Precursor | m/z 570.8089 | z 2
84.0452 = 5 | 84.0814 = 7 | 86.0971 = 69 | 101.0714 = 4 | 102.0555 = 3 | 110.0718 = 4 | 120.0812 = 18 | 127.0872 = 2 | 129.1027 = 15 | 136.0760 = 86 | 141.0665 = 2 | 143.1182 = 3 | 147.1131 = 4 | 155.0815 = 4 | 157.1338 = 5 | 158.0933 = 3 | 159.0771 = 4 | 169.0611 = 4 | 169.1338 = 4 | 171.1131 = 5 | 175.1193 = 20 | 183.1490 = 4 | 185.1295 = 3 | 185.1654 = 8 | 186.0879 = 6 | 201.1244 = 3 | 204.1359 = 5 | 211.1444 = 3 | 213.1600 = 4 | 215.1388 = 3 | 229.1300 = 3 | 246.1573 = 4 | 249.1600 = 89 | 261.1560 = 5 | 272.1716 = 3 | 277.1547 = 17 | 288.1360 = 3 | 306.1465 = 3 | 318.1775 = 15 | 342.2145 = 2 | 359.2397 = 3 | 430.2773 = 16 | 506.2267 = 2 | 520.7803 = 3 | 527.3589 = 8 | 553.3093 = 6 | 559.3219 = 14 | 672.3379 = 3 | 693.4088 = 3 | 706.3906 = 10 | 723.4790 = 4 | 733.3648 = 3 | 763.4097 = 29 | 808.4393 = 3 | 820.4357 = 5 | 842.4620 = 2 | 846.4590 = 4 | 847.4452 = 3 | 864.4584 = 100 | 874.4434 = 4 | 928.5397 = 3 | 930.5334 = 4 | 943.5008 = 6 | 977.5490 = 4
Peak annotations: imm(E-18) = 84.0452, imm(L/I) = 86.0971, imm(E) = 102.0555, imm(F) = 120.0812, imm(Y) = 136.0760, int. TG-18 = 141.0665, int. AL-28 = 157.1338, y1-17 = 158.0933, int. TG = 159.0771, y1 = 175.1193, int. AL = 185.1295, int. IT = 215.1388, y2-17 = 229.1300, y2 = 246.1573, a2 = 249.1600, b2 = 277.1547, int. TGF-18 = 288.1360, int. TGF = 306.1465, y3-17 = 342.2145, y3 = 359.2397, y4 = 430.2773, y5 = 559.3219, y6 = 706.3906, y7 = 763.4097, y8 = 864.4584, y9 = 977.5490
Proposed peptides:
1. YITGFEALAR	secure, 99%
Explained intensity: 74%
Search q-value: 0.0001
Stretches of unproven order: none

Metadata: Source species: Burkholderia sp. H5.7(2011). Experimental condition: strain: SRS-46; genome: SAMN08567954; material: cells; treatment: untreated (no uranium); dose: 0 µM uranium; time: 1 day; medium: 4 M medium with 0.04% yeast extract. The digest was prepared with trypsin. Which instrument? Q Exactive.